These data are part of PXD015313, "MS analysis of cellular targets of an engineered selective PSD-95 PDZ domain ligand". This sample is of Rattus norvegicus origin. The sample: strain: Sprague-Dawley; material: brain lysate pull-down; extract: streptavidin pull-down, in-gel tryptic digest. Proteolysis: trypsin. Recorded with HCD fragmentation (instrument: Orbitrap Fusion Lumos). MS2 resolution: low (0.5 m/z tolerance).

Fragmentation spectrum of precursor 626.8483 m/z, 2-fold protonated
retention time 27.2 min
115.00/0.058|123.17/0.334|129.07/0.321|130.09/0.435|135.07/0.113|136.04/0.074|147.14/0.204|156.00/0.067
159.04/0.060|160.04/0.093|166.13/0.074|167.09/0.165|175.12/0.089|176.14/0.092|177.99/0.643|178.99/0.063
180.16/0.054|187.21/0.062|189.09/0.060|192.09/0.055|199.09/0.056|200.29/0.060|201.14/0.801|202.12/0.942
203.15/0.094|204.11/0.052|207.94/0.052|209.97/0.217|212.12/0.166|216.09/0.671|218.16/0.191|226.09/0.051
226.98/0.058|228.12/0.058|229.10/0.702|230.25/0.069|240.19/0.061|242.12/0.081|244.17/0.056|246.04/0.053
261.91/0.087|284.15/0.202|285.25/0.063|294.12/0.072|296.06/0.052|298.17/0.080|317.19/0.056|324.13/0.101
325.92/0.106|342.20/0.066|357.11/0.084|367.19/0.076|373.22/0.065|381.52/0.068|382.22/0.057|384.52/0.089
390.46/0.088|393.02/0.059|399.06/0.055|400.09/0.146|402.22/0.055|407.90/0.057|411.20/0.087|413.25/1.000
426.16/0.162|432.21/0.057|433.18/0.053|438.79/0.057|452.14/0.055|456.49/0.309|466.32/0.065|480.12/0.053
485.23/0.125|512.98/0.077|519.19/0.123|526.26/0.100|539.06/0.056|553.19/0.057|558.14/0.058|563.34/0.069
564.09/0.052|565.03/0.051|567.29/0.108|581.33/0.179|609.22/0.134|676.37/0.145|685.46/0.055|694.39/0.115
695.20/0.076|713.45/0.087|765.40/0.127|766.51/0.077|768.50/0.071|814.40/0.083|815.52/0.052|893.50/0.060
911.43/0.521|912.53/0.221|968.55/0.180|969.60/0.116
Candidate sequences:
#1 DLLPTH[Carbamidomethyl]STIAK - 90%
Modifications: carbamidomethylation on H6 | Precursor error: -0.2 ppm | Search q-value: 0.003 | Observed mass: 1251.682 Da
Ions assigned: y1+ (147.14), y2+ (218.16), y4+ (432.21), y5+ (519.19), y6+ (713.45), y6++ (357.11), y7+ (814.40), y8+ (911.43), y8++ (456.49), b2+ (229.10), b3+ (342.20), y1-H2O+ (129.07), y1-NH3+ (130.09), y8-H2O+ (893.50), b3-H2O+ (324.13), a2+ (201.14), a4+ or b7++ (411.20), y7+ isotope (815.52), y8+ isotope (912.53)